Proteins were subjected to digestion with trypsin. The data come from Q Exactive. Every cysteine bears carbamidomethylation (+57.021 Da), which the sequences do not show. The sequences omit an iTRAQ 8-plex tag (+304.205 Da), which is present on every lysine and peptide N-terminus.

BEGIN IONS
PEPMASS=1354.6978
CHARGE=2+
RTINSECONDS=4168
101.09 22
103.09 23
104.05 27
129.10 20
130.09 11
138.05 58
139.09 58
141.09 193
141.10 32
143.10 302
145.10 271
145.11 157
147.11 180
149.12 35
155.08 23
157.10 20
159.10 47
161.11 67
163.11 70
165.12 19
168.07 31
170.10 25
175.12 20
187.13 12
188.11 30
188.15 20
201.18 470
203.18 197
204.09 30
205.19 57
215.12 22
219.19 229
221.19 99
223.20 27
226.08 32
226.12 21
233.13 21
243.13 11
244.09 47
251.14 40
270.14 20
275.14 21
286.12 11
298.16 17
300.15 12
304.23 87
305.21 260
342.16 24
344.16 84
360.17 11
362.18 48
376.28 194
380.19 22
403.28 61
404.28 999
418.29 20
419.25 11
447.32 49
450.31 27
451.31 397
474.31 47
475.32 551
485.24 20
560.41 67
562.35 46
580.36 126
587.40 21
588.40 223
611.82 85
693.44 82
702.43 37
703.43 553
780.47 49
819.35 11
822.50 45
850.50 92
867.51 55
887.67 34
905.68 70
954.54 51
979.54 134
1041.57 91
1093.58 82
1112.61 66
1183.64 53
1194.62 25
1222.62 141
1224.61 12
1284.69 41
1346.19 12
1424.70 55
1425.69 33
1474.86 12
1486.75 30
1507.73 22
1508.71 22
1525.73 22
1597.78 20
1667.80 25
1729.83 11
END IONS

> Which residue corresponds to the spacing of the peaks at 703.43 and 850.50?
Here the gap is 147.07, a match for phenylalanine (F) with its residue mass of 147.07.

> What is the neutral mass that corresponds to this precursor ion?
The m/z less the proton mass (1.00728), all multiplied by 2, is 2707.381 Da.

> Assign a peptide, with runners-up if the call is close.
#1 VALDFENEMATAASSSSLEK	99%

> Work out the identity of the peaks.
imm(M) (104.05); EN-H2O internal (226.08); LE internal (243.13); EN internal (244.09); ALD internal (300.15); whole tag (305.21); a(1) (376.28); b(1) (404.28); a(2) (447.32); y(1) (451.31); b(2) (475.32); a(3) (560.41); y(2)-H2O (562.35); y(2) (580.36); b(3) (588.40); y(3) (693.44); b(4) (703.43); y(4) (780.47); a(5) (822.50); b(5) (850.50); y(5) (867.51); y(6) (954.54); b(6) (979.54); y(7) (1041.57); b(7) (1093.58); y(8) (1112.61); y(9) (1183.64); a(8) (1194.62); b(8) (1222.62); y(10) (1284.69); prec-NH3^2 (1346.19); b(10) (1424.70); y(12) (1486.75); b(11)-H2O (1507.73); b(11)-NH3 (1508.71); b(11) (1525.73); y(13)-H2O (1597.78); b(13) (1667.80); y(14) (1729.83)

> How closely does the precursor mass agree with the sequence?
The calculated m/z is 1354.6991, so the error is -0.9 ppm.

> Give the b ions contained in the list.
b1, b2, b3, b4, b5, b6, b7, b8, b10, b11 and b13.

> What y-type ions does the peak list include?
y1, y2, y3, y4, y5, y6, y7, y8, y9, y10, y12 and y14.

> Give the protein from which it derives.
Actin, alpha skeletal muscle (ACTA1, P68133), residues 221 to 240; it is shared, with other genes numbering 3.